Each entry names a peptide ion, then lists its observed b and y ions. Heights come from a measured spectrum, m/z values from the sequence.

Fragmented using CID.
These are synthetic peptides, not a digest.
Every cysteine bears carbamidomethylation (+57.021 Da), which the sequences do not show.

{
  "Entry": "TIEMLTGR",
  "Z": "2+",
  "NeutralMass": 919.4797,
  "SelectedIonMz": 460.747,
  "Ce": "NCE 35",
  "peak_list": [[706.355,100,"y6"],[215.139,29,"b2"],[577.313,16,"y5"],[333.188,16,"y3"],[344.182,13,"b3"],[446.272,12,"y4"],[588.306,8,"b5"],[232.140,5,"y2"],[475.222,5,"b4"],[689.354,3,"b6"],[353.681,3,"y6(2+)"],[410.223,1,"y7(2+)"],[175.119,1,"y1"],[746.375,1,"b7"],[289.160,1,"y5(2+)"],[223.640,1,"y4(2+)"],[819.439,1,"y7"]]
}

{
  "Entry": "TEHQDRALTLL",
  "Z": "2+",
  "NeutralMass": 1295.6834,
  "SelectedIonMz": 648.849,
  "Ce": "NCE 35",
  "peak_list": [[583.302,100,"b10(2+)"],[533.804,84,"y9(2+)"],[526.760,82,"b9(2+)"],[951.464,24,"b8"],[929.541,14,"y8"],[476.236,14,"b8(2+)"],[801.483,10,"y7"],[1052.512,8,"b9"],[459.318,6,"y4"],[686.456,6,"y6"],[368.156,6,"b3"],[838.380,5,"b7"],[496.215,5,"b4"],[245.186,5,"y2"],[419.694,4,"b7(2+)"],[611.242,4,"b5"],[1066.600,4,"y9"],[346.234,4,"y3"],[767.343,3,"b6"],[1165.596,1,"b10"],[598.325,1,"y10(2+)"],[384.175,1,"b6(2+)"],[306.125,1,"b5(2+)"],[530.355,1,"y5"],[231.098,1,"b2"],[465.274,1,"y8(2+)"],[401.245,1,"y7(2+)"],[343.732,1,"y6(2+)"],[1195.643,1,"y10"]]
}

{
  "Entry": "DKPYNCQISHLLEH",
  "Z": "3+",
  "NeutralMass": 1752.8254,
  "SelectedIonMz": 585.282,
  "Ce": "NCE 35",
  "peak_list": [[755.859,100,"y12(2+)"],[799.885,9,"b13(2+)"],[504.245,5,"b4"],[735.364,5,"b12(2+)"],[735.378,5,"y6"],[678.822,2,"b11(2+)"],[707.333,2,"y11(2+)"],[625.801,2,"y10(2+)"],[244.129,2,"b2"],[648.346,1,"y5"],[398.203,1,"y3"],[511.287,1,"y4"],[1356.636,1,"b11"],[848.462,1,"y7"],[622.280,1,"b10(2+)"],[553.750,1,"b9(2+)"],[368.193,1,"y6(2+)"],[568.779,1,"y9(2+)"],[906.377,1,"b7"],[285.119,1,"y2"],[324.677,1,"y5(2+)"],[778.319,1,"b6"],[510.234,1,"b8(2+)"],[1019.461,1,"b8"],[424.735,1,"y7(2+)"],[341.182,1,"b3"],[1136.552,1,"y9"],[389.663,1,"b6(2+)"],[976.521,1,"y8"],[1106.494,1,"b9"],[618.288,1,"b5"],[1250.595,1,"y10"],[1243.552,1,"b10"],[199.605,1,"y3(2+)"]]
}

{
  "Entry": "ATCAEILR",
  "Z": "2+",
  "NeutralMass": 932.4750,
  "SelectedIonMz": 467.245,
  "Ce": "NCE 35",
  "peak_list": [[381.202,100,"y6(2+)"],[761.397,48,"y6"],[601.367,38,"y5"],[530.330,22,"y4"],[431.726,16,"y7(2+)"],[401.287,12,"y3"],[288.203,10,"y2"],[173.092,8,"b2"],[404.160,7,"b4"],[333.123,6,"b3"],[759.371,6,"b7"],[175.119,6,"y1"],[646.286,5,"b6"],[533.202,5,"b5"],[862.445,1,"y7"],[301.187,1,"y5(2+)"],[265.668,1,"y4(2+)"]]
}

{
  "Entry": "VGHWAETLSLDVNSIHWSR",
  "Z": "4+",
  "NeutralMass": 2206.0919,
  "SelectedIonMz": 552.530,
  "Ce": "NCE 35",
  "peak_list": [[657.333,100,"y11(2+)"],[613.817,35,"y10(2+)"],[448.230,16,"y3"],[499.762,16,"y8(2+)"],[447.727,15,"b8(2+)"],[491.243,11,"b9(2+)"],[713.875,9,"y12(2+)"],[476.253,9,"y12(3+)"],[585.289,8,"y4"],[450.228,8,"y7(2+)"],[605.299,7,"b11(2+)"],[781.363,7,"b7"],[680.315,7,"b6"],[409.547,6,"y10(3+)"],[557.275,5,"y9(2+)"],[894.447,5,"b8"],[509.935,5,"y13(3+)"],[764.399,4,"y13(2+)"],[391.185,4,"b7(2+)"],[981.479,2,"b9"],[698.373,2,"y5"],[293.148,2,"y4(2+)"],[755.370,2,"b14(2+)"],[340.661,2,"b6(2+)"],[703.348,2,"y18(3+)"],[785.405,2,"y6"],[899.448,2,"y7"],[638.655,1,"y16(3+)"],[649.323,1,"b17(3+)"],[262.151,1,"y2"],[262.473,1,"y6(3+)"],[587.297,1,"b16(3+)"],[480.235,1,"b4"],[393.206,1,"y6(2+)"],[294.156,1,"b3"],[349.690,1,"y5(2+)"],[678.334,1,"b18(3+)"],[684.341,1,"y17(3+)"],[864.439,1,"y15(2+)"],[654.833,1,"b12(2+)"],[711.854,1,"b13(2+)"],[828.921,1,"y14(2+)"],[276.140,1,"b5(2+)"],[175.119,1,"y1"],[957.479,1,"y16(2+)"],[880.442,1,"b16(2+)"],[1094.563,1,"b10"],[233.463,1,"y5(3+)"],[998.517,1,"y8"],[1113.544,1,"y9"],[224.619,1,"y3(2+)"],[300.488,1,"y7(3+)"],[973.481,1,"b17(2+)"],[157.097,1,"b2"],[811.912,1,"b15(2+)"]]
}

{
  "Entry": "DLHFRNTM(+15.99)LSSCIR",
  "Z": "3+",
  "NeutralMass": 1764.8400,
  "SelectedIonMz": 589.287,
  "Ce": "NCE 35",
  "peak_list": [[513.246,100,"b4"],[700.842,57,"y11(2+)"],[769.372,20,"y12(2+)"],[622.298,16,"y5"],[516.240,15,"b8(2+)"],[492.236,15,"y8(2+)"],[735.382,12,"y6"],[669.347,12,"b5"],[627.308,11,"y10(2+)"],[366.177,8,"b3"],[572.782,8,"b9(2+)"],[535.266,7,"y4"],[616.298,3,"b10(2+)"],[442.722,3,"b7(2+)"],[448.234,2,"y3"],[783.390,2,"b6"],[882.417,1,"y7"],[659.814,1,"b11(2+)"],[392.198,1,"b6(2+)"],[884.437,1,"b7"],[549.258,1,"y9(2+)"],[1031.473,1,"b8"],[288.203,1,"y2"],[441.712,1,"y7(2+)"],[739.829,1,"b12(2+)"],[796.371,1,"b13(2+)"],[257.126,1,"b4(2+)"],[335.177,1,"b5(2+)"],[229.118,1,"b2"],[1097.508,1,"y9"],[175.119,1,"y1"],[268.136,1,"y4(2+)"],[368.195,1,"y6(2+)"],[983.465,1,"y8"],[183.592,1,"b3(2+)"],[825.914,1,"y13(2+)"],[1144.557,1,"b9"],[1231.589,1,"b10"],[1253.609,1,"y10"]]
}

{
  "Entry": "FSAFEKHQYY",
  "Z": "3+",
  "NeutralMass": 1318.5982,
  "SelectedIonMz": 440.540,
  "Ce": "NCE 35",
  "peak_list": [[543.256,100,"y8(2+)"],[586.772,85,"y9(2+)"],[235.108,16,"b2"],[507.738,15,"y7(2+)"],[182.081,14,"y1"],[569.769,11,"b9(2+)"],[453.213,7,"b4"],[369.682,7,"y5(2+)"],[345.145,5,"y2"],[488.238,3,"b8(2+)"],[424.208,3,"b7(2+)"],[582.256,2,"b5"],[473.203,2,"y3"],[738.357,1,"y5"],[306.145,1,"b3"],[867.400,1,"y6"],[610.262,1,"y4"],[710.351,1,"b6"],[1014.468,1,"y7"],[847.410,1,"b7"],[975.468,1,"b8"]]
}

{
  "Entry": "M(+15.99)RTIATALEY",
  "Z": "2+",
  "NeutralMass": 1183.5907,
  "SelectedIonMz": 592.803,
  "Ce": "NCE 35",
  "peak_list": [[502.266,100,"b9(2+)"],[874.482,38,"b8"],[437.744,28,"b8(2+)"],[761.397,22,"b7"],[1003.524,15,"b9"],[690.360,12,"b6"],[424.208,9,"y3"],[311.124,9,"y2"],[381.202,8,"b7(2+)"],[518.276,5,"b4"],[495.245,4,"y4"],[182.081,4,"y1"],[667.330,2,"y6"],[519.285,1,"y9(2+)"],[304.144,1,"b2"],[405.191,1,"b3"],[295.160,1,"b5(2+)"],[780.414,1,"y7"],[881.461,1,"y8"],[1037.563,1,"y9"],[596.293,1,"y5"]]
}

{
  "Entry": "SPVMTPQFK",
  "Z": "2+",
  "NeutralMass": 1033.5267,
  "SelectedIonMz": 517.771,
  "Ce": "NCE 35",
  "peak_list": [[751.381,100,"y6"],[620.340,83,"y5"],[850.449,51,"y7"],[474.255,51,"y8(2+)"],[284.160,31,"b3"],[415.201,24,"b4"],[425.728,17,"y7(2+)"],[185.092,12,"b2"],[294.181,9,"y2"],[888.428,7,"b8"],[741.360,4,"b7"],[422.240,2,"y3"],[260.150,2,"y4(2+)"],[613.301,1,"b6"],[310.674,1,"y5(2+)"],[376.194,1,"y6(2+)"],[147.113,1,"y1"],[947.502,1,"y8"],[519.293,1,"y4"]]
}

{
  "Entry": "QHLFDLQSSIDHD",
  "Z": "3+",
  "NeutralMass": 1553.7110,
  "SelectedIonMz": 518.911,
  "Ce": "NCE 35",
  "peak_list": [[441.727,100,"b7(2+)"],[673.279,75,"y6"],[586.247,30,"y5"],[499.215,29,"y4"],[386.131,26,"y3"],[485.243,20,"b8(2+)"],[401.172,17,"y7(2+)"],[377.698,16,"b6(2+)"],[754.388,16,"b6"],[337.143,16,"y6(2+)"],[585.301,11,"b10(2+)"],[641.304,9,"b5"],[882.447,8,"b7"],[271.104,8,"y2"],[457.714,8,"y8(2+)"],[801.337,7,"y7"],[528.759,5,"b9(2+)"],[713.833,3,"y12(2+)"],[642.815,2,"b11(2+)"],[293.627,2,"y5(2+)"],[321.156,2,"b5(2+)"],[379.209,1,"b3"],[526.277,1,"b4"],[645.304,1,"y11(2+)"],[266.125,1,"b2"],[250.111,1,"y4(2+)"],[969.479,1,"b8"],[1056.511,1,"b9"],[190.108,1,"b3(2+)"],[1029.448,1,"y9"],[193.569,1,"y3(2+)"]]
}

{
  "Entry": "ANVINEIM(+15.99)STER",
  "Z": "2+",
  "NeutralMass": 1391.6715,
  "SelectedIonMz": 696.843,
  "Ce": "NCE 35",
  "peak_list": [[995.446,100,"y8"],[752.361,37,"y6"],[639.277,36,"y5"],[1108.530,35,"y9"],[492.241,29,"y4"],[285.156,25,"b3"],[881.403,23,"y7"],[604.303,19,"y10(2+)"],[398.240,16,"b4"],[641.325,13,"b6"],[901.445,11,"b8"],[554.769,10,"y9(2+)"],[754.409,8,"b7"],[405.209,6,"y3"],[304.162,6,"y2"],[512.283,5,"b5"],[661.324,5,"y11(2+)"],[1207.599,5,"y10"],[1218.567,3,"b11"],[988.477,3,"b9"],[1089.525,2,"b10"],[498.227,2,"y8(2+)"],[441.205,1,"y7(2+)"],[186.087,1,"b2"]]
}

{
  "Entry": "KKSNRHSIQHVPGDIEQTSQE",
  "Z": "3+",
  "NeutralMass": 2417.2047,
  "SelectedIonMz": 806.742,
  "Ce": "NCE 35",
  "peak_list": [[658.371,100,"b11(2+)"],[1103.485,55,"y10"],[978.014,45,"b17(2+)"],[913.985,37,"b16(2+)"],[1072.054,34,"b19(2+)"],[1028.538,28,"b18(2+)"],[792.921,23,"b14(2+)"],[849.463,17,"b15(2+)"],[1136.083,12,"b20(2+)"],[608.837,11,"b10(2+)"],[721.300,9,"y6"],[1145.562,9,"y20(2+)"],[1081.515,8,"y19(2+)"],[834.384,6,"y7"],[834.397,6,"y15(2+)"],[540.307,6,"b9(2+)"],[706.897,5,"b12(2+)"],[1202.554,4,"y11"],[1315.734,3,"b11"],[592.257,3,"y5"],[476.278,3,"b8(2+)"],[735.408,3,"b13(2+)"],[363.151,3,"y3"],[464.199,3,"y4"],[276.119,2,"y2"],[1339.612,2,"y12"],[734.339,2,"y13(2+)"],[951.548,2,"b8"],[1079.607,2,"b9"],[614.373,1,"b5"],[376.220,1,"b6(2+)"],[980.977,1,"y17(2+)"],[670.310,1,"y12(2+)"],[902.927,1,"y16(2+)"],[790.881,1,"y14(2+)"],[419.736,1,"b7(2+)"],[257.197,1,"b2"],[458.272,1,"b4"],[949.411,1,"y8"],[838.464,1,"b7"],[1216.666,1,"b10"],[1667.787,1,"y15"],[1467.671,1,"y13"],[1580.755,1,"y14"],[344.229,1,"b3"],[1584.835,1,"b14"],[1469.808,1,"b13"],[1804.846,1,"y16"]]
}

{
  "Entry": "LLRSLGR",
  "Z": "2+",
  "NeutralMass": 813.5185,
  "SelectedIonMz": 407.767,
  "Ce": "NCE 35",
  "peak_list": [[432.257,100,"y4"],[640.414,70,"b6"],[175.119,36,"y1"],[383.277,35,"b3"],[351.224,26,"y6(2+)"],[583.393,26,"b5"],[294.682,21,"y5(2+)"],[227.175,20,"b2"],[345.224,19,"y3"],[232.140,15,"y2"],[470.309,10,"b4"],[588.358,9,"y5"],[701.442,2,"y6"],[292.200,1,"b5(2+)"]]
}

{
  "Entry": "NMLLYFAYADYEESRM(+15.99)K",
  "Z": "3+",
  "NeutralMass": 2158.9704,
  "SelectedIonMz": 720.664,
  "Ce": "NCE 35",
  "peak_list": [[957.951,100,"y15(2+)"],[958.430,100,"y7"],[901.409,69,"y14(2+)"],[844.867,56,"y13(2+)"],[763.335,14,"y12(2+)"],[359.175,14,"b3"],[246.091,6,"b2"],[472.259,5,"b4"],[689.801,4,"y11(2+)"],[635.322,3,"b5"],[572.751,2,"y9(2+)"],[853.428,1,"b7"],[782.391,1,"b6"],[537.232,1,"y8(2+)"],[537.281,1,"y4"],[1016.491,1,"b8"],[666.324,1,"y5"],[795.367,1,"y6"],[450.249,1,"y3"],[479.719,1,"y7(2+)"],[294.148,1,"y2"],[398.187,1,"y6(2+)"],[1144.494,1,"y9"],[1202.555,1,"b10"],[1087.528,1,"b9"],[269.144,1,"y4(2+)"],[1623.704,1,"b13"],[1307.557,1,"y10"]]
}